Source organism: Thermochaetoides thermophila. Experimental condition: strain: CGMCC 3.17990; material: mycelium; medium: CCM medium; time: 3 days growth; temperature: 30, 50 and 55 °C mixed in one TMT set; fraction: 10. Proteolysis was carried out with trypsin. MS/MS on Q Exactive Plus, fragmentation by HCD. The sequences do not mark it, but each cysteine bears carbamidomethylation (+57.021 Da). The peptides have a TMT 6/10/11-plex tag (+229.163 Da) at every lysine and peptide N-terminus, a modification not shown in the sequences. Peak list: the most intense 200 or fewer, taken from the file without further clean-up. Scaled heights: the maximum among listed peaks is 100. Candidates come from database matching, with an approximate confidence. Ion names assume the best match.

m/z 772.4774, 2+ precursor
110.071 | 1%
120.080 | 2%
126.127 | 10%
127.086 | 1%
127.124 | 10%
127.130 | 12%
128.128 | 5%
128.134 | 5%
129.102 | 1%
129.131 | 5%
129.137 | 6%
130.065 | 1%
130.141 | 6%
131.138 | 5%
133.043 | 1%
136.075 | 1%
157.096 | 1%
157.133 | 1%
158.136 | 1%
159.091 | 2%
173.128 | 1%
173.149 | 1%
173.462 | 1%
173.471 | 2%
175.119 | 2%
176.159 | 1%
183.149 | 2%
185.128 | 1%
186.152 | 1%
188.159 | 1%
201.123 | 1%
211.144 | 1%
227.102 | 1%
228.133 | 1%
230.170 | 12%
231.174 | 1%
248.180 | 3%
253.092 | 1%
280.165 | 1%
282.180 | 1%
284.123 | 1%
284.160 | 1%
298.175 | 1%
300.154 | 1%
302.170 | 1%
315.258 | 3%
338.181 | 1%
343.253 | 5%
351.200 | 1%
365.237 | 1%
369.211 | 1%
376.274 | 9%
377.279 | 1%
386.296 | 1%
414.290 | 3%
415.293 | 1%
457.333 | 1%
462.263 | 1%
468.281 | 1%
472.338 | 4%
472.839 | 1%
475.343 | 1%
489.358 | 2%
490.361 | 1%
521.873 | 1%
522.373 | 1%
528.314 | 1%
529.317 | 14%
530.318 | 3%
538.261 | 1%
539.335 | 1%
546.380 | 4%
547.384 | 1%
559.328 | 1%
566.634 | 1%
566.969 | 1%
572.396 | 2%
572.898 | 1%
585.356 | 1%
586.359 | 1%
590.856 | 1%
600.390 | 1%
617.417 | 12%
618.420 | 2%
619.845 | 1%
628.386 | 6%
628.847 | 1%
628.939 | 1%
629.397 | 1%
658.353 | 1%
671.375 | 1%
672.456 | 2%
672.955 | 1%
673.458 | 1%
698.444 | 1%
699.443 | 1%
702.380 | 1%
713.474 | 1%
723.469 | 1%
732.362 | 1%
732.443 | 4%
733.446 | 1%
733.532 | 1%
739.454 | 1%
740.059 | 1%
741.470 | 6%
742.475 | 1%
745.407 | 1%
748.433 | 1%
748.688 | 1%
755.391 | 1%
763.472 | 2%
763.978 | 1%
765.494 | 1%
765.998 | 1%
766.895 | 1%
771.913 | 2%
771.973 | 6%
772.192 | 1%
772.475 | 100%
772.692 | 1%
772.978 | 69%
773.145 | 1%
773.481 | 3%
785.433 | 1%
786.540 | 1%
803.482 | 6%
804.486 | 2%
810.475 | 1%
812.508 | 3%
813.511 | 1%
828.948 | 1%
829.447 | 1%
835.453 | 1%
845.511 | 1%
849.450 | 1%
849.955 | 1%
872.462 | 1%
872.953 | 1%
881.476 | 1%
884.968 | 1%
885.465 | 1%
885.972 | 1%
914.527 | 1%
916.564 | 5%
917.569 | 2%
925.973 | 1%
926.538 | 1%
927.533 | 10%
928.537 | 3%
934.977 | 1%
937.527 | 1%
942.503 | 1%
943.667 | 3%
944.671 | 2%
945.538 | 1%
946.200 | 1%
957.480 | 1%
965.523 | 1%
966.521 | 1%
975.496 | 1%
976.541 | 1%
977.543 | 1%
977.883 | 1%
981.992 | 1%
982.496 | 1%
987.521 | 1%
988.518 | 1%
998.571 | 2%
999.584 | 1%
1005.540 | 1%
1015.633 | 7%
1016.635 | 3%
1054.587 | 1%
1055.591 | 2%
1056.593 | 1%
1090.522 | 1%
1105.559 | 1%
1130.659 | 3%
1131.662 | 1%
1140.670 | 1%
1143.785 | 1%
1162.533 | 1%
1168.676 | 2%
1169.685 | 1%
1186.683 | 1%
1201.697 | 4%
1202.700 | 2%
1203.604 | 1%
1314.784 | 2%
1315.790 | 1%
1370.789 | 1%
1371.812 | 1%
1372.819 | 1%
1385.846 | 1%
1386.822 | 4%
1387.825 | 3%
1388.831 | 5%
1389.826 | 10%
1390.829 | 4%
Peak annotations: [(126.13, "reporter ion"), (127.12, "reporter ion"), (127.13, "reporter ion"), (128.13, "reporter ion"), (128.13, "reporter ion"), (129.13, "reporter ion"), (129.14, "reporter ion"), (130.14, "reporter ion"), (131.14, "reporter ion"), (157.13, "internal LA-CO"), (185.13, "internal LA"), (230.17, "tag ion"), (231.17, "tag ion isotope"), (300.15, "internal LAD"), (315.26, "a1"), (343.25, "b1"), (376.27, "y1"), (377.28, "y1 isotope"), (386.30, "a2"), (414.29, "b2"), (415.29, "b2 isotope"), (489.36, "y2"), (490.36, "y2 isotope"), (529.32, "b3"), (530.32, "b3 isotope"), (546.38, "y3"), (547.38, "y3 isotope"), (600.39, "y4-NH3"), (617.42, "y4"), (618.42, "y4 isotope"), (628.39, "b4"), (713.47, "a5"), (732.44, "y5"), (733.45, "y5 isotope"), (741.47, "b5"), (742.48, "b5 isotope"), (763.47, "p-H2O 2+"), (763.98, "p-H2O 2+ isotope"), (772.48, "p 2+"), (772.98, "p 2+ isotope"), (773.48, "p 2+ 2nd isotope"), (803.48, "y6"), (804.49, "y6 isotope"), (812.51, "b6"), (813.51, "b6 isotope"), (916.56, "y7"), (917.57, "y7 isotope"), (927.53, "b7"), (928.54, "b7 isotope"), (998.57, "b8"), (1015.63, "y8"), (1016.64, "y8 isotope"), (1055.59, "b9"), (1056.59, "b9 isotope"), (1130.66, "y9"), (1131.66, "y9 isotope"), (1168.68, "b10"), (1169.69, "b10 isotope"), (1201.70, "y10"), (1202.70, "y10 isotope")]
Sequences that fit:
#1 LADVLADAGLK [confident]
Mods: only the fixed ones
Formula: C64[13C]8H124N14[15N]2O20
Precursor mass error: +1.0 ppm
Share of listed intensity explained: 74%
Bonds covered: 10 of 10
Order taken from the database: none